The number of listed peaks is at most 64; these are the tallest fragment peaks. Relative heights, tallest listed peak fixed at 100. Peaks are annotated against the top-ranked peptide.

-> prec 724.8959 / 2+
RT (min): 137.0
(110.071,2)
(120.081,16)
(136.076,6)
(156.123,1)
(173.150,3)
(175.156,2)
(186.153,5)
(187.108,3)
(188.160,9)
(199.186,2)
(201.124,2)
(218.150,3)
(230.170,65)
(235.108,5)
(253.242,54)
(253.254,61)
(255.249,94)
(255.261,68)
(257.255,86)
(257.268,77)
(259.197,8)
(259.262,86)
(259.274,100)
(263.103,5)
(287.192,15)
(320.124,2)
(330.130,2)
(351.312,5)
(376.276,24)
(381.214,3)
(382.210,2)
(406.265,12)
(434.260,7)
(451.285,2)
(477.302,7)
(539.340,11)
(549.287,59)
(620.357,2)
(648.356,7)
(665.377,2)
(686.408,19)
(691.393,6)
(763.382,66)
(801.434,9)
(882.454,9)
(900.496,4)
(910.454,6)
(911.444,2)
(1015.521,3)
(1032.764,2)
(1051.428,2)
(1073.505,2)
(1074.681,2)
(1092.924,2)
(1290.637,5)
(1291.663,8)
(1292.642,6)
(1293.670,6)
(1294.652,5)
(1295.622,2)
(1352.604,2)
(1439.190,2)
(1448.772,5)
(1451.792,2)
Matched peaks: 376.276 [y1]; 539.340 [y2]; 686.408 [y3]; 801.434 [y4]; 900.496 [y5]; 1015.521 [y6]; 287.192 [b1]; 434.260 [b2]; 549.287 [b3]; 648.356 [b4]; 763.382 [b5]; 910.454 [b6]; 1073.505 [b7]; 259.197 [a1]; 406.265 [a2]; 620.357 [a4]; 882.454 [a6]; 330.130 [internal DVD]; 120.081 [imm F]; 136.076 [imm Y]; 230.170 [cleaved tag]
Hits:
- [+229.1629]-GFDVDFYK[+229.1629] | 99%
Modified residues: a TMT 6/10/11-plex tag on the N-terminus and a TMT 6/10/11-plex tag on K8; Chemical formula: C64[13C]8H103N11[15N]2O18; Explained intensity: 32%; Protein's organism: Mytilus galloprovincialis; Precursor neutral mass: 1447.777 Da; Specificity: one end was not made by the enzyme

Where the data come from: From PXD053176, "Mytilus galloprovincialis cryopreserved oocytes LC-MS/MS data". organism=Mytilus galloprovincialis. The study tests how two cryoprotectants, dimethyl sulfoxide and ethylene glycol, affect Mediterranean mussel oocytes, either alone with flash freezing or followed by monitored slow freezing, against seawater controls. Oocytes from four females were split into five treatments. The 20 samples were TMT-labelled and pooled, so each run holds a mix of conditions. Sample details: material: oocytes; multiplexed conditions: seawater control, DMSO 1.5 M, ethylene glycol 1.5 M, each cryoprotectant with flash freezing or monitored slow freezing; fraction: 4. Digestion enzyme: trypsin. Spectra were acquired on LTQ Orbitrap Elite.